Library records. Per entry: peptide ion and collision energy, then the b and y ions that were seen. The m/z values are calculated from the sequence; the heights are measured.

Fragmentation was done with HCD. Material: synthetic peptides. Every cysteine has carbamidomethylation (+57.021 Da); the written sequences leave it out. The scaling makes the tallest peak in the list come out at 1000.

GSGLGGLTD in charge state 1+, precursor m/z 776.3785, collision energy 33
```text
145.06  21 b2
202.08  108 b3
235.09  1000 y2
315.17  97 b4
348.18  108 y3
372.19  129 b5
429.21  237 b6
462.22  108 y5
542.29  172 b7
575.30  54 y6
632.33  43 y7
643.34  118 b8
```

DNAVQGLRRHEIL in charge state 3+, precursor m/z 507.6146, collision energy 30
```text
132.10  30 y1
230.08  280 b2
301.11  80 b3
497.30  200 y8++
511.29  10 y4
561.33  1000 y9++
610.86  630 y10++
638.83  30 b11++
646.38  980 y11++
703.40  50 y12++
```

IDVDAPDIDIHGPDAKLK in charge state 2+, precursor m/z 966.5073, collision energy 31
```text
147.11  100 y1
229.12  470 b2
260.20  210 y2
328.19  70 b3
388.29  90 y3
443.21  330 b4
459.33  320 y4
514.25  260 b5
603.85  140 y11++
611.30  30 b6
661.36  30 y12++
671.41  140 y6
709.89  960 y13++
726.33  50 b7
728.43  650 y7
745.40  650 y14++
802.92  170 y15++
836.91  40 b16++
839.41  30 b8
852.45  370 y16++
865.49  560 y8
893.45  150 b17++
909.97  100 y17++
954.44  50 b9
978.57  430 y9
1093.60  270 y10
1204.58  120 b11
1206.68  190 y11
1261.61  80 b12
1321.71  50 y12
1418.76  1000 y13
1473.69  50 b14
1489.80  140 y14
```

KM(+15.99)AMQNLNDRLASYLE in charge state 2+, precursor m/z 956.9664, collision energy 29
```text
148.06  110 y1
261.14  250 y2
276.14  180 b2
347.17  100 b3
424.21  60 y3
478.22  120 b4
597.31  40 y10++
606.27  100 b5
701.85  230 b12++
720.32  70 b6
745.37  190 b13++
819.40  70 y14++
826.90  510 b14++
833.40  70 b7
851.46  1000 y7
883.44  710 b15++
892.92  100 y15++
966.49  160 y8
1062.47  110 b9
1080.53  280 y9
1193.62  210 y10
1307.66  300 y11
1435.72  140 y12
1566.76  70 y13
1637.80  80 y14
```